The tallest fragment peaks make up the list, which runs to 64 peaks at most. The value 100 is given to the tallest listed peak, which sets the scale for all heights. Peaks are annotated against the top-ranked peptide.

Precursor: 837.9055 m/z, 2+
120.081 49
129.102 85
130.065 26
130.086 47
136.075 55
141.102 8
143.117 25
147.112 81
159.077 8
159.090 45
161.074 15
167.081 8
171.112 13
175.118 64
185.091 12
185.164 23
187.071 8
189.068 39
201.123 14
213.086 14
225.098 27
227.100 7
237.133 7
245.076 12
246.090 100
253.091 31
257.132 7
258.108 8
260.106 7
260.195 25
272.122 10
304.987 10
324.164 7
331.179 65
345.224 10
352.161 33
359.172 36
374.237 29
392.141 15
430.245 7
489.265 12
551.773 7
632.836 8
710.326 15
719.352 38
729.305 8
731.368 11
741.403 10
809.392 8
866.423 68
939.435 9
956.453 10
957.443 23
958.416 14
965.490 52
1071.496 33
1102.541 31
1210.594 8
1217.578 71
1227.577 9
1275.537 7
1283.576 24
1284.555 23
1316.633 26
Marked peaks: {"b(3)": 246.090, "y(1)-H2O": 129.102, "y(1)": 147.112, "y(10)": 1217.578, "y(7)": 866.423, "a(4)": 331.179, "y(8)": 965.490, "imm(F)": 120.081, "y(1)-NH3": 130.086, "b(2)": 189.068, "y(6)": 719.352, "b(4)": 359.172, "VN[Deamidated]H internal": 352.161, "y(9)": 1102.541, "N[Deamidated]H internal": 253.091, "y(3)": 374.237, "N[Deamidated]H-CO internal": 225.098, "y(11)": 1316.633, "GL-CO internal": 143.117, "y(2)": 260.195, "b(12)-H2O": 1283.576, "b(12)-NH3": 1284.555, "a(2)": 161.074, "b(7)": 710.326, "GL internal": 171.112, "ED internal": 245.076, "y(4)": 489.265, "b(9)": 956.453, "b(9)-NH3": 939.435, "b(8)": 809.392, "HV internal": 237.133, "y(9)²⁺": 551.773}
Matches:
1. GMGLVN[Deamidated]HVFTEDNLK (confidence 99%)
Precursor mass error: -7.1 ppm; Matched intensity: 69%; Cleavages seen: 12 of 14; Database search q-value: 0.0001; Protein's organism: Mus musculus; Measured neutral mass: 1673.796 Da; Order not shown by the fragments: G1-M2, T10-E11

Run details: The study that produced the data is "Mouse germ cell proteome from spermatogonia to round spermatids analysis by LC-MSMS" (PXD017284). The biological material was derived from Mus musculus. The sample: material: male germ cells; fraction: fraction 1. The digest was prepared with trypsin. Spectra from Q Exactive HF, fragmentation method HCD.